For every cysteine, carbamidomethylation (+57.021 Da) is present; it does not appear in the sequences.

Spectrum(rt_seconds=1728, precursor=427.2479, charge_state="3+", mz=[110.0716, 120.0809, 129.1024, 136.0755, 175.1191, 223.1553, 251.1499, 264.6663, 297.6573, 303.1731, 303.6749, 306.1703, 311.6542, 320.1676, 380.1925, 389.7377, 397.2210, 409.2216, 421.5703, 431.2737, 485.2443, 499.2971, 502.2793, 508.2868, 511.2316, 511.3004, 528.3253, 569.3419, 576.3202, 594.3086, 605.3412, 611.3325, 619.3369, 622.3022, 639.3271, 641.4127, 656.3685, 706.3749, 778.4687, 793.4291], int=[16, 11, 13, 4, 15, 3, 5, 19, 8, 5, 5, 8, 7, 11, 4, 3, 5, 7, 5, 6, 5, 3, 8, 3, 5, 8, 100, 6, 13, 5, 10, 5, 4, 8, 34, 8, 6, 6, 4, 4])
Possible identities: {"KMELHIPQKR": "99%"}
Mods: none
Chemical formula: C56H98N18O14S
Monoisotopic mass: 1278.7231 Da
Bond coverage: 6 of 9
From protein: Serine/threonine-protein kinase 35 (STK35, Q8TDR2)
Protein positions: 485-494
Taxon: Homo sapiens
Residues the ladder does not order: M2-L4, Q8-K9
Peak identities:
- 110.0716: H immonium
- 175.1191: y1
- 223.1553: int. LH-CO
- 251.1499: int. LH
- 264.6663: y4++
- 311.6542: b5-NH3++
- 320.1676: b5++
- 380.1925: int. ELH
- 389.7377: y6++
- 421.5703: prec-NH3+++
- 431.2737: y3
- 485.2443: b4-NH3
- 511.2316: int. MELH
- 511.3004: y4-NH3
- 528.3253: y4
- 576.3202: y9++
- 611.3325: a5
- 622.3022: b5-NH3
- 639.3271: b5
- 641.4127: y5
- 778.4687: y6

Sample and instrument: The sample derives from Homo sapiens. Spectra were acquired by HCD fragmentation.